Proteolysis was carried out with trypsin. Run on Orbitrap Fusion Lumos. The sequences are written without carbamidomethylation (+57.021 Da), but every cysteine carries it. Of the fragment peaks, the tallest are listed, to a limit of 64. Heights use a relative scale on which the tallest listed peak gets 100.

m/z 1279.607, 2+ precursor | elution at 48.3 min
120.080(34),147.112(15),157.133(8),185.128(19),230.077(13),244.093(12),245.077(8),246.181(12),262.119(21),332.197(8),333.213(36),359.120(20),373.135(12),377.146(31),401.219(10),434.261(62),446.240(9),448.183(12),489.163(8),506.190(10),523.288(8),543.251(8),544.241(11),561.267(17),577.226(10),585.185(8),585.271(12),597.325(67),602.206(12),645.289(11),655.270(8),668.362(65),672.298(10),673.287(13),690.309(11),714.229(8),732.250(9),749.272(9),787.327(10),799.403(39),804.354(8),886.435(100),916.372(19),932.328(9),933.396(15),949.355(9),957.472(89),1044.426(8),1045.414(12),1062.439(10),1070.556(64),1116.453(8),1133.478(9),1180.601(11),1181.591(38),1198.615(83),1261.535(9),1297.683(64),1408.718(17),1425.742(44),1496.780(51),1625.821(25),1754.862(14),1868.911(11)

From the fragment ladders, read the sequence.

Precursor record: m/z 1279.607 | charge 2+ | neutral mass 2557.199 Da.

Starting from water plus a proton (19.018), the y series reads from the C-terminus:
y1 147.112: +128.094 = K
y2 246.181: +99.069 = V
y3 333.213: +87.032 = S
y4 434.261: +101.048 = T
y5 597.325: +163.064 = Y
y6 668.362: +71.037 = A
y7 799.403: +131.041 = M
y8 886.435: +87.032 = S
y9 957.472: +71.037 = A
y10 1070.556: +113.084 = L/I
y11 1198.615: +128.059 = Q
y12 1297.683: +99.068 = V
y13 1425.742: +128.059 = Q
y14 1496.780: +71.038 = A
y15 1625.821: +129.041 = E
y16 1754.862: +129.041 = E
y17 1868.911: +114.049 = N
From the last y ion up to MH+: 689.30 = a stretch that the mass alone does not identify

b ladder (N-terminus first), start = proton (1.007):
b2 185.128: +184.121 = possibly A + L/I
b3 332.197: +147.069 = F
b4 446.240: +114.043 = N
b5 561.267: +115.027 = D
b6 690.309: +129.042 = E
b7 804.354: +114.045 = N
b8 933.396: +129.042 = E
b9 1062.439: +129.043 = E
b10 1133.478: +71.039 = A
b11 1261.535: +128.057 = Q

What the steps support is [184.121]FNDENEEAQVQLASMAYTSVK; they leave the rest open. Read L as L or I.

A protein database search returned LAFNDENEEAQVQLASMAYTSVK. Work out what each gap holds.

184.121: LA, 184.121 by calculation
The whole peptide comes to 2557.201 Da, against 2557.199 measured.

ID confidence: 99%
Assigned peaks:
  886.435 y8
  957.472 y9
  1198.615 y11
  597.325 y5
  668.362 y6
  1070.556 y10
  1297.683 y12
  434.261 y4
  1496.780 y14
  1425.742 y13
  799.403 y7
  1181.591 y11-NH3
  333.213 y3
  120.080 imm. F
  377.146 int FND
  1625.821 y15
  262.119 int FN
  359.120 int NDE
  916.372 b8-NH3
  185.128 b2
  561.267 b5
  1408.718 y13-NH3
  147.112 y1
  933.396 b8
  1754.862 y16
  230.077 int ND
  673.287 b6-NH3
  246.181 y2
  244.093 int EN
  448.183 int AFND
  1045.414 b9-NH3
  373.135 int ENE
  690.309 b6
  544.241 b5-NH3
  1868.911 y17
  1180.601 y11-H2O
  672.298 b6-H2O
  787.327 b7-NH3
  506.190 int FNDE
  1062.439 b9
  1133.478 b10
  446.240 b4
  1261.535 b11
  332.197 b3
  1116.453 b10-NH3
  804.354 b7
  245.077 int DE
  1044.426 b9-H2O
  157.133 a2
  543.251 b5-H2O